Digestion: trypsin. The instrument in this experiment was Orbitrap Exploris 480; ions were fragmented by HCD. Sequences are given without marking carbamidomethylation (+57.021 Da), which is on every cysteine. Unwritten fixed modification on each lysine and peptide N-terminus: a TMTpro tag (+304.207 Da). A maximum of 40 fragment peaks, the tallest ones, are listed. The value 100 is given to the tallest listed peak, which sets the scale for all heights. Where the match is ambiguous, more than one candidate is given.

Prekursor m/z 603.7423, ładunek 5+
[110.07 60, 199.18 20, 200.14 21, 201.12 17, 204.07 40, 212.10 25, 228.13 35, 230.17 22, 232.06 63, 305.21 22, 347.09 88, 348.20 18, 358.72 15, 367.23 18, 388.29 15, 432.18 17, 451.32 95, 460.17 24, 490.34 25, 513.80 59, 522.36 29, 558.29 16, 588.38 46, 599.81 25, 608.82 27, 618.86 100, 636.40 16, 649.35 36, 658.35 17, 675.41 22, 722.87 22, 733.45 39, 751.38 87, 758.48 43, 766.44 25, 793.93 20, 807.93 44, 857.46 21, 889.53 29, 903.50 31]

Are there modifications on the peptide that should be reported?
No, none to report.

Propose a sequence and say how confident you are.
YALNHPDTVEGLVLINIDPNAK
Match confidence: very high, 99%
Also possible: none found

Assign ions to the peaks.
* 451.32 = y1
* 522.36 = y2
* 636.40 = y3
* 733.45 = y4
* 367.23 = y4²⁺
* 766.44 = b4
* 903.50 = b5
* 558.29 = b7²⁺
* 608.82 = b8²⁺
* 658.35 = b9²⁺
* 722.87 = b10²⁺
* 751.38 = b11²⁺
* 807.93 = b12²⁺
* 857.46 = b13²⁺
* 358.72 = y4-NH3²⁺
* 599.81 = b8-H2O²⁺
* 649.35 = b9-H2O²⁺
* 200.14 = internal LN-CO
* 201.12 = internal TV
* 212.10 = internal PN
* 228.13 = internal LN
* 110.07 = immonium H
* 305.21 = tag ion

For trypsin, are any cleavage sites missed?
Missed sites: 0.